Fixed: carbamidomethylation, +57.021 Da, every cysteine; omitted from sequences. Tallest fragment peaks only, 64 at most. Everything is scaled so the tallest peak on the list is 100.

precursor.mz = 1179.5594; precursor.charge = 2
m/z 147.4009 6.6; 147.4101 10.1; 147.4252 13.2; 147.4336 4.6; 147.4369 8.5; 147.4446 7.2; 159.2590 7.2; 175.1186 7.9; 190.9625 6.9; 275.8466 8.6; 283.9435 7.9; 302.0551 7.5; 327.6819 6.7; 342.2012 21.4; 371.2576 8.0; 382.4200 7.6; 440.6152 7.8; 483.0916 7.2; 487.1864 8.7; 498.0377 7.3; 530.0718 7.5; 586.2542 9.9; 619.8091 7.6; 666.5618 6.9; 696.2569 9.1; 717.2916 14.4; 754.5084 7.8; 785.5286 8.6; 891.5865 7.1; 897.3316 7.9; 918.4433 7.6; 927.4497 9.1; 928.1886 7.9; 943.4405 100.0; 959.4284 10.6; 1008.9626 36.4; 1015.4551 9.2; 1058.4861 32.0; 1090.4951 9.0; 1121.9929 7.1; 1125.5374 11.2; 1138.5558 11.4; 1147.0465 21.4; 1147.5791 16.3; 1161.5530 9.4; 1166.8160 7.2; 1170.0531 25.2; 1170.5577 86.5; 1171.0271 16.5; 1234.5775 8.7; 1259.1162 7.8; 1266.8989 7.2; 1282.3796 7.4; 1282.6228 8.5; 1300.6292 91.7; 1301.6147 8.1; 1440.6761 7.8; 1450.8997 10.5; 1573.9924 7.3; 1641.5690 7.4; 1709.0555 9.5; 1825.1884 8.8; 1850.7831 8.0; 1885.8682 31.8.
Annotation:
ion	m/z
y8	918.4433
y10 +GD	1090.4951
y12 +PL	1300.6292
y17	1885.8682
y17++	943.4405
y18++ +M	1008.9626
b3 +ELV	342.2012
b8	959.4284
b9 +V	1058.4861
b13	1440.6761
y9-H2O	1015.4551
y12-H2O	1282.6228
parent-H2O++	1170.5577
int MPEE	487.1864
int PEEMV	586.2542
Best match: ELVMPEEMVPLGDSNSHSMKK, probability 90%
Modifications: none
Chemical formula: C99H164N26O34S3
Calculated mass: 2357.1065 Da
Explained intensity: 51%
Bonds covered: 6 of 20
Measured neutral mass: 2357.104 Da

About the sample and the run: Peptides were fragmented with HCD. Source: synthetic peptides.